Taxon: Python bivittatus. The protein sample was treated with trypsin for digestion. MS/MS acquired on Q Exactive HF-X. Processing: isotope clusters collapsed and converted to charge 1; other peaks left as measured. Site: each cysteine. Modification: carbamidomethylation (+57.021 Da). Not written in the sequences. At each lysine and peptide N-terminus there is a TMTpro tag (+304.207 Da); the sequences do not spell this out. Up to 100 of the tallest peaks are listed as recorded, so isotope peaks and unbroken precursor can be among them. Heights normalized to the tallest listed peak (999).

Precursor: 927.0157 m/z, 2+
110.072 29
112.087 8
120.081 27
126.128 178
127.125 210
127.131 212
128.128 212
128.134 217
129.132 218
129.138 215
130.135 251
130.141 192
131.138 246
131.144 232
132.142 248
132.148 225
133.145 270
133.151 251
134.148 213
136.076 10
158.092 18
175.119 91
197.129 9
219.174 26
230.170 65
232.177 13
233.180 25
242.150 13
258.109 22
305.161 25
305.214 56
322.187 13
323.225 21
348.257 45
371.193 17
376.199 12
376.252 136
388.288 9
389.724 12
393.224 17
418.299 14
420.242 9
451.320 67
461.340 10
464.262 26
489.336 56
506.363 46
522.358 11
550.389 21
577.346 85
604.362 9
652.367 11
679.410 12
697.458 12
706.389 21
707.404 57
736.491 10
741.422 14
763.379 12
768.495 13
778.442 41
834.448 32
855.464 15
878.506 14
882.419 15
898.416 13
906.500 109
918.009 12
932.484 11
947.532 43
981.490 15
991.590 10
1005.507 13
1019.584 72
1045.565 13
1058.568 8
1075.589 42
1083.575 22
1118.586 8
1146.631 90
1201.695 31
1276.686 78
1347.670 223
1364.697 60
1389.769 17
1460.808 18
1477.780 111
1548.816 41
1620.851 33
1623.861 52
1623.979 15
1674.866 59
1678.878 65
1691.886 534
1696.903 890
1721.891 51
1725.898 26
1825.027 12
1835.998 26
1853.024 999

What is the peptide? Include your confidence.
ALW(diox)AQLQELAAFR, strong

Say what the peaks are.
mz,ion
112.087,imm. R-NH3
120.081,imm. F
126.128,reporter ion
127.125,reporter ion
127.131,reporter ion
128.128,reporter ion
128.134,reporter ion
129.132,reporter ion
129.138,reporter ion
130.135,reporter ion
130.141,reporter ion
131.138,reporter ion
131.144,reporter ion
132.142,reporter ion
132.148,reporter ion
133.145,reporter ion
133.151,reporter ion
134.148,reporter ion
158.092,y1-NH3
175.119,y1
305.161,y2-NH3
305.214,tag ion
322.187,y2
348.257,a1
371.193,internal LQE
376.199,y3-NH3
376.252,b1
393.224,y3
461.340,a2
464.262,y4
489.336,b2
577.346,y5
679.410,a3
706.389,y6
707.404,b3
778.442,b4
834.448,y7
878.506,a5
906.500,b5
918.009,prec-H2O++
947.532,y8
991.590,a6
1019.584,b6
1058.568,y9-NH3
1075.589,y9
1146.631,y10
1276.686,b8
1347.670,y11-NH3
1364.697,y11
1389.769,b9
1460.808,b10
1477.780,y12
1853.024,prec

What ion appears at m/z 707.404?
Peak at m/z 707.404, assigned b3: the first 3 residues (ALW), charge 1+.

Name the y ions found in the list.
y1, y2, y3, y4, y5, y6, y7, y8, y9, y10, y11 and y12.